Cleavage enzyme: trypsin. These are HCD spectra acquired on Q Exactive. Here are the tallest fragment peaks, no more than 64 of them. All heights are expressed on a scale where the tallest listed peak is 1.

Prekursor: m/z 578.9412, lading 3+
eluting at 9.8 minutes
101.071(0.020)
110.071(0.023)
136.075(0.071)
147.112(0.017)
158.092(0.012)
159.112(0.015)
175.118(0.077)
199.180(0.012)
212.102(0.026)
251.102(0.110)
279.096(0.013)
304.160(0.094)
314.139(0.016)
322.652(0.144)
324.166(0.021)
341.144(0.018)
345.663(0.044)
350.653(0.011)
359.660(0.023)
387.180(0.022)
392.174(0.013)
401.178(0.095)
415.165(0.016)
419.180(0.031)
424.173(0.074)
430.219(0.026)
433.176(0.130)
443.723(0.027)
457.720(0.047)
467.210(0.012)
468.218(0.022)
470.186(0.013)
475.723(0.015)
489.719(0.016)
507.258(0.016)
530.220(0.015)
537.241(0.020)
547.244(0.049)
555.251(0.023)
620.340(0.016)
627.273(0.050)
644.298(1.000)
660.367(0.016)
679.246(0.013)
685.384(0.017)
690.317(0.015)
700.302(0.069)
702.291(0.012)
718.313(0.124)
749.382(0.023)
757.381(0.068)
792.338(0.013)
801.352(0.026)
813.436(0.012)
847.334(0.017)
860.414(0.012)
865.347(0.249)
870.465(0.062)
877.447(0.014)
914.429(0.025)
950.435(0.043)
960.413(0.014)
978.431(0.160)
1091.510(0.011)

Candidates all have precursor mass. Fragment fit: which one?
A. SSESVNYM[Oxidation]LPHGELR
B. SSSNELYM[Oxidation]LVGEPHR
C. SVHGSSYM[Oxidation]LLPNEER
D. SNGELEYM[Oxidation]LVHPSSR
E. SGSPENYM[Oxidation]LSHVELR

SVHGSSYM[Oxidation]LLPNEER, candidate C.

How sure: high
Explained peaks:
175.12	y1
304.16	y2
547.24	y4
644.30	y5
322.65	y5(2+)
757.38	y6
870.47	y7
324.17	b3
468.22	b5
555.25	b6
718.31	b7
359.66	b7(2+)
865.35	b8
433.18	b8(2+)
978.43	b9
489.72	b9(2+)
1091.51	b10
158.09	y1-NH3
530.22	y4-NH3
627.27	y5-NH3
314.14	y5-NH3(2+)
537.24	b6-H2O
700.30	b7-H2O
350.65	b7-H2O(2+)
801.35	b8-CH4SO
847.33	b8-H2O
424.17	b8-H2O(2+)
914.43	b9-CH4SO
960.41	b9-H2O
159.11	a2
690.32	a7
950.44	a9
212.10	PN internal
251.10	SY internal
341.14	PNE internal
470.19	PNEE internal
110.07	imm H
136.08	imm Y
Probably mixed in: DYQELM[Oxidation]NVK, 2+, precursor 578.27. Ions: y1 147.11, b2 279.10, y4 507.26, y5 620.34, y6 749.38, y7 877.45